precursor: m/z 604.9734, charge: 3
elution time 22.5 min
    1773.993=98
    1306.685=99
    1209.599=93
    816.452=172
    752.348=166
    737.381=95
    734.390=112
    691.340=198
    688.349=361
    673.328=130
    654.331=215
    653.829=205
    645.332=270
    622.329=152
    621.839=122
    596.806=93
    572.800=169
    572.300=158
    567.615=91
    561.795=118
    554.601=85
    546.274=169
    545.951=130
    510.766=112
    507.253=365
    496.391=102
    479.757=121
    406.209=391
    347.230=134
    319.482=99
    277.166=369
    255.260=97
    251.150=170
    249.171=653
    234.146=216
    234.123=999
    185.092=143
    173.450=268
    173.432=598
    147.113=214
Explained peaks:
y1+: 147.113
y2+: 234.146
y3+: 347.230
y6+: 752.348
y9++: 561.795
y10+: 1209.599
y11++: 653.829
b2+: 277.166
b3+: 406.209
b4+: 507.253
b6+: 691.340
y6-CH4SO+: 688.349
b6-H2O+: 673.328
a2+: 249.171
y11++ M+1: 654.331
Likeliest peptide: [+26.0157]-IHETPSLEKM[+15.9949]EELSK
P(correct): 0.90
PTMs: an acetaldehyde adduct on the N-terminus and oxidation on M10
Calculated monoisotopic mass: 1811.8975 Da
Cleavages seen: 9 of 14
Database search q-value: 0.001
Taxon: Clostridioides difficile
Observed mass: 1811.898 Da
Order taken from the database: I1-H2, L7-K9, M10-E12

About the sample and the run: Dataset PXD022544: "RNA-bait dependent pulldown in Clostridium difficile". The sample under study is from Clostridioides difficile 630. Sample details: strain: 630; material: cell lysate; extract: RNA-bait pull-down eluate (streptavidin beads). The digestion used trypsin. Spectra were recorded on Orbitrap Fusion using HCD fragmentation.